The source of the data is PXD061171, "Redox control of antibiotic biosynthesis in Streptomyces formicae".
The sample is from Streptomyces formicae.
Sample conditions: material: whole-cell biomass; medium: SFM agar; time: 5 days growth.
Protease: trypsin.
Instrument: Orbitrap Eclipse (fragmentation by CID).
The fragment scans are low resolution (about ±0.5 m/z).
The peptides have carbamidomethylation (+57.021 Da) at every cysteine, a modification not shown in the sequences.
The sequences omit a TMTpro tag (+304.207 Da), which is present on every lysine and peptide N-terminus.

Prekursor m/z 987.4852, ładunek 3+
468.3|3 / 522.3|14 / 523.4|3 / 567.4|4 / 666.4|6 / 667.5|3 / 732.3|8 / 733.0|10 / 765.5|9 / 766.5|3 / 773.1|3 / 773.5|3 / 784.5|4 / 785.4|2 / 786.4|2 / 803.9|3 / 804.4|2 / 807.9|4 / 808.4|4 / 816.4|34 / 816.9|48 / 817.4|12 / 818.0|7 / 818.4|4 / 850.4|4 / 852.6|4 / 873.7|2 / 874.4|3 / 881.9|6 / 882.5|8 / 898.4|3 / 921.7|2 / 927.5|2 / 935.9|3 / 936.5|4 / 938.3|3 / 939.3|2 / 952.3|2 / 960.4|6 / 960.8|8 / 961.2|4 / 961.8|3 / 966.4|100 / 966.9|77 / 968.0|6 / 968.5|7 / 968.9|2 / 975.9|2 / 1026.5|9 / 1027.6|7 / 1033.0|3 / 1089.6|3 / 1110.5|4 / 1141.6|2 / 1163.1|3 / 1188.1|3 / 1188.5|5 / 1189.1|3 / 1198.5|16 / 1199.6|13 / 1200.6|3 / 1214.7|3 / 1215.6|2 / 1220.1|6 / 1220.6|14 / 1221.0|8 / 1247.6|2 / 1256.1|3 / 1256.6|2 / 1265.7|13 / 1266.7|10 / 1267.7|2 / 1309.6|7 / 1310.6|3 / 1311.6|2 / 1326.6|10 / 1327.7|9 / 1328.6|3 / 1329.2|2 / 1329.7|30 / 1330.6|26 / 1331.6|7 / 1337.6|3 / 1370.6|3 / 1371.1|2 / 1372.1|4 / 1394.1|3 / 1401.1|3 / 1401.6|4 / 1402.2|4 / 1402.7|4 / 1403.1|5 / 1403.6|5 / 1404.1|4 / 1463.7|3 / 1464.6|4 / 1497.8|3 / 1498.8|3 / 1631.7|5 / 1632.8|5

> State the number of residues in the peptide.
It has 24 residues.

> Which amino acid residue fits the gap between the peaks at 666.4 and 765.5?
A difference of 99.1 is observed; it matches valine (V), residue mass 99.1.

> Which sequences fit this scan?
YVVVSSM[Oxidation]GADPAHQGDEIFDAYLR [secure]

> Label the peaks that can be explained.
468.3,b1+
522.3,y4+
523.4,y4+ 13C
567.4,b2+
666.4,b3+
667.5,b3+ 13C
732.3,y12++
765.5,b4+
784.5,y6+
785.4,y6+ 13C
816.9,y14++
852.6,b5+
881.9,b14++
1026.5,y8+
1027.6,y8+ 13C
1141.6,y9+
1198.5,y10+
1199.6,y10+ 13C
1214.7,b9+
1215.6,b9+ 13C
1220.6,b20++
1309.6,y11-NH3+
1310.6,y11-NH3+ 13C
1326.6,y11+
1327.7,y11+ 13C
1329.7,b10+
1330.6,b10+ 13C
1463.7,y12+
1497.8,b12+
1498.8,b12+ 13C
1631.7,y14+
1632.8,y14+ 13C